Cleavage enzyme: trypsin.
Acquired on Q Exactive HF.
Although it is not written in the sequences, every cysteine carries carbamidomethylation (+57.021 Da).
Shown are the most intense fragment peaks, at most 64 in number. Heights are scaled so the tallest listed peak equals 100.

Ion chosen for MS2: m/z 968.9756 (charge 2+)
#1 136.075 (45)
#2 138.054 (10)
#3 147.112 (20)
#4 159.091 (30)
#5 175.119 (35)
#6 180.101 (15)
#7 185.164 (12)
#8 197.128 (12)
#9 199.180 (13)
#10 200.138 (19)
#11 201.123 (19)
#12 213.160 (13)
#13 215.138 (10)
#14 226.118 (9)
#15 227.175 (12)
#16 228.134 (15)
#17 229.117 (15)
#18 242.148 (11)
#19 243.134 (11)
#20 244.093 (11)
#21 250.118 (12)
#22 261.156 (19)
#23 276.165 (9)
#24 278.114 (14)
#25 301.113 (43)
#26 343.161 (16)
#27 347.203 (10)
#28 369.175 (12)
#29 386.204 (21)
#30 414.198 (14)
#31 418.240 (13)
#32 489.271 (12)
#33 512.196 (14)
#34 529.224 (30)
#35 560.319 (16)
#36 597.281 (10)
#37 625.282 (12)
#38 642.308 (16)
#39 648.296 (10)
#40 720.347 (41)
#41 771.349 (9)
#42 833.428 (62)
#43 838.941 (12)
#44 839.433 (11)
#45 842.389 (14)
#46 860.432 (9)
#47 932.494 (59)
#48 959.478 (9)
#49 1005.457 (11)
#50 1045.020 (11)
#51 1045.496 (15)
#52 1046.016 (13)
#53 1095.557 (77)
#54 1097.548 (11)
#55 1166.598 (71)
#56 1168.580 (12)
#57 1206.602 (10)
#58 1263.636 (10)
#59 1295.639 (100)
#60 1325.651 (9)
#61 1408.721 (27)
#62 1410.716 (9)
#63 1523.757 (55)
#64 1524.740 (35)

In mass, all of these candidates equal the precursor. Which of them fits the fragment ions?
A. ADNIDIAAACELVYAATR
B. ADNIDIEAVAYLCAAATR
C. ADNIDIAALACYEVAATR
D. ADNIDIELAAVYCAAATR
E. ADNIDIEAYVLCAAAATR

It is E, ADNIDIEAYVLCAAAATR. Matched fragment ions of the b and y series: 11 for A, 16 for B, 11 for C, 14 for D and 20 for E.

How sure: 99%
Fragment matches: {"Imm-Y": 136.075, "y1": 175.119, "internal VL-CO": 185.164, "internal NI-CO": 200.138, "internal ID-CO": 201.123, "internal VL": 213.160, "internal IE-CO": 215.138, "internal NI": 228.134, "internal ID": 229.117, "internal IE": 243.134, "y2": 276.165, "b3": 301.113, "internal DNI": 343.161, "y3": 347.203, "a4": 386.204, "b4": 414.198, "y4": 418.240, "b5-NH3": 512.196, "b5": 529.224, "y6": 560.319, "b6-NH3": 625.282, "b6": 642.308, "y7": 720.347, "b7": 771.349, "y8": 833.428, "b8": 842.389, "y9": 932.494, "b9": 1005.457, "y10": 1095.557, "y11": 1166.598, "y12": 1295.639, "y13": 1408.721, "y14": 1523.757}